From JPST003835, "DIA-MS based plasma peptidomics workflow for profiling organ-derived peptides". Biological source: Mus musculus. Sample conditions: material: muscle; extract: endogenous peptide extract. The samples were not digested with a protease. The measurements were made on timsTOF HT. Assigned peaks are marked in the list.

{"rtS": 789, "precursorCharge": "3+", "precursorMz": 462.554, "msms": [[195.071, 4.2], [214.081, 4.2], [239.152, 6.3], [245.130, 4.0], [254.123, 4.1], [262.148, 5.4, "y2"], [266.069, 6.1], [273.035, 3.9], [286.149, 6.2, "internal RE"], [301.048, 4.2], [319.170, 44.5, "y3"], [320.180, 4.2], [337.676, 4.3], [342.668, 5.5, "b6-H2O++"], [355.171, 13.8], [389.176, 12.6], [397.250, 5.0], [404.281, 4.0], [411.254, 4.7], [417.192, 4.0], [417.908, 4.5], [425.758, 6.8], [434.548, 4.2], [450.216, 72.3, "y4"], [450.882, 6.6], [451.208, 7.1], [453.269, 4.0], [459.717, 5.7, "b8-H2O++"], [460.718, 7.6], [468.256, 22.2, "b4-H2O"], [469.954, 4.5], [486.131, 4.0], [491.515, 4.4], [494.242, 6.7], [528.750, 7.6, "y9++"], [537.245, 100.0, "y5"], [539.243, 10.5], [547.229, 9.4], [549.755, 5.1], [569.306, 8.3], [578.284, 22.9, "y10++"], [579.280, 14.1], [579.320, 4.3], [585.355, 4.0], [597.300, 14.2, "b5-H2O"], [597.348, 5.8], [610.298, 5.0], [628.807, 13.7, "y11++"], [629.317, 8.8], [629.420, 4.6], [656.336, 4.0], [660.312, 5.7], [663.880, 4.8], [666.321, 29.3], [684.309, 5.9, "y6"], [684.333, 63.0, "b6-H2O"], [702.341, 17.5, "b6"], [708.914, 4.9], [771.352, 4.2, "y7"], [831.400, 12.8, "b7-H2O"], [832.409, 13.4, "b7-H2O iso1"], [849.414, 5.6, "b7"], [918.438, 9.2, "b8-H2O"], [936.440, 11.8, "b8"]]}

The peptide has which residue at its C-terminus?
Arginine (R).

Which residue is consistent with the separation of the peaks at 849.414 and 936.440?
The gap equals 87.026 and corresponds to serine (S), which has a residue mass of 87.032.

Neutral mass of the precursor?
1384.640 Da, calculated as (m/z − 1.00728) × 3.

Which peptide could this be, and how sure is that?
ETVRESFSMGSR (high, 99%)